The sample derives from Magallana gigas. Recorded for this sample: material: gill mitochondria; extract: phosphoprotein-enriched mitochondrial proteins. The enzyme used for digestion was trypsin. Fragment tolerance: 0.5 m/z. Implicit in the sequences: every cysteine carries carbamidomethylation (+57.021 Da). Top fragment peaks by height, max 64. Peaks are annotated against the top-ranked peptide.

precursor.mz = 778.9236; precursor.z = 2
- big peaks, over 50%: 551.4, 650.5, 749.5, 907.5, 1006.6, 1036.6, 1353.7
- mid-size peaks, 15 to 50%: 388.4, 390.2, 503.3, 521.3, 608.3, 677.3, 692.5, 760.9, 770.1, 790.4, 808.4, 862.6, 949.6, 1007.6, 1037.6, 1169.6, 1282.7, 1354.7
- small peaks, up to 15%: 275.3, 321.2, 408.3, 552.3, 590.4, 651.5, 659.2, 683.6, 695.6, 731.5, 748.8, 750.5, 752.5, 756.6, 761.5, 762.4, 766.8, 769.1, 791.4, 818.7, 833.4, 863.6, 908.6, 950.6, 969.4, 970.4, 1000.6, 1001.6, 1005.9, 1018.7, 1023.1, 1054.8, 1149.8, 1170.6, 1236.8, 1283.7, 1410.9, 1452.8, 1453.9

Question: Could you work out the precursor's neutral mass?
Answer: The value is 1555.833 Da, the product of (m/z − 1.00728) and 2.

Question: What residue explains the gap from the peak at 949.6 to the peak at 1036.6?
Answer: The match is serine (S): gap 87.0, residue mass 87.0.

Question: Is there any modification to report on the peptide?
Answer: Yes, report acetylation on the N-terminus.

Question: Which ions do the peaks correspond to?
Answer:
* 749.5 = y7
* 1036.6 = y10
* 551.4 = y5
* 1006.6 = b9
* 907.5 = b8
* 1353.7 = b12
* 650.5 = y6
* 503.3 = b4-H2O
* 949.6 = y9
* 1282.7 = b11
* 790.4 = b7-H2O
* 1169.6 = b10
* 390.2 = b3-H2O
* 862.6 = y8
* 521.3 = b4
* 1354.7 = b12 13C
* 608.3 = b5
* 388.4 = y4
* 1007.6 = b9 13C
* 1037.6 = y10 13C
* 677.3 = b6-H2O
* 770.1 = parent-H2O(2+)
* 692.5 = y13(2+)
* 808.4 = b7
* 1283.7 = b11 13C
* 275.3 = y3
* 750.5 = y7 13C
* 908.6 = b8 13C
* 1170.6 = b10 13C
* 1149.8 = y11
* 683.6 = y13-H2O(2+)
* 950.6 = y9 13C
* 408.3 = b3
* 552.3 = y5 13C
* 863.6 = y8 13C
* 590.4 = b5-H2O
* 1018.7 = y10-H2O
* 321.2 = b2
* 1236.8 = y12
* 731.5 = y7-H2O
* 1410.9 = b13
* 651.5 = y6 13C

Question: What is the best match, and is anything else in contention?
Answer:
#1 [Acetyl]-MFSLSSLVVYLAGK | high